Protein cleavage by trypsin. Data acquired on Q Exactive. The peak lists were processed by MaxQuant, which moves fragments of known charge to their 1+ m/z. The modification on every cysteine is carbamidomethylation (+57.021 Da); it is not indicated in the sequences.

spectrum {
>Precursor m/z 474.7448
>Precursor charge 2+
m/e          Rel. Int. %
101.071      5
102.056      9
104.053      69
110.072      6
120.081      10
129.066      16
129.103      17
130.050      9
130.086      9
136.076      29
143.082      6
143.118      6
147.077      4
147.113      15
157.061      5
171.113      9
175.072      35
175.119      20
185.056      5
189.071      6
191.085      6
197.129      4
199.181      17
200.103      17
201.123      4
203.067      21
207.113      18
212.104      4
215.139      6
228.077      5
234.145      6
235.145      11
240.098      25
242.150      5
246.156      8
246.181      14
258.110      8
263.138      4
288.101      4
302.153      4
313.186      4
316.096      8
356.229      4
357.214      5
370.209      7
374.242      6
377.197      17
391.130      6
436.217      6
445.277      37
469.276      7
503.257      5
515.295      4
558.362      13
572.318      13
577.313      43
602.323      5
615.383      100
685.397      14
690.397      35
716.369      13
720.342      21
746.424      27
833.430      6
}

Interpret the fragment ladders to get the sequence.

With a charge of 2+, the precursor at m/z 474.7448 amounts to 947.475 Da as a neutral molecule.

y ions in order from the C-terminus, measured from water plus a proton (19.018):
y1 147.113: +128.095 = K
y2 246.181: +99.068 = V
y3 374.242: +128.061 = Q
y4 445.277: +71.035 = A
y5 558.362: +113.085 = L/I
y6 615.383: +57.021 = G
y7 746.424: +131.041 = M
The gap from the last y ion to the whole peptide (MH+) is 202.06, which corresponds to a gap, perhaps A + M, or D + S

b fragments, read from the N-terminus, starting with one proton (1.007):
b2 203.067: +202.060 = a gap, perhaps A + M, or D + S
b4 391.130: +188.063 = a gap, perhaps G + M, or S + T

From these steps alone: (202.060 Da)MGLAQVK. L stands for leucine or isoleucine, which have the same mass.

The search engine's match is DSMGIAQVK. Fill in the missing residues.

DS accounts for the 202.060 gap (calc. 202.059).
Its calculated mass is 947.475 Da, and the precursor gives 947.475.

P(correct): 99%
Peaks accounted for: {"Imm-Q": 101.07, "Imm-M": 104.05, "y1-H2O": 129.10, "y1-NH3": 130.09, "internal GI-CO": 143.12, "y1": 147.11, "internal GI": 171.11, "a2": 175.07, "b2-H2O": 185.06, "internal MG": 189.07, "internal AQ": 200.10, "b2": 203.07, "internal GIA": 242.15, "y2": 246.18, "internal MGI": 302.15, "internal IAQ": 313.19, "b3-H2O": 316.10, "y3-H2O": 356.23, "y3-NH3": 357.21, "internal GIAQ": 370.21, "y3": 374.24, "b4": 391.13, "y4": 445.28, "y5": 558.36, "y6": 615.38, "y7": 746.42}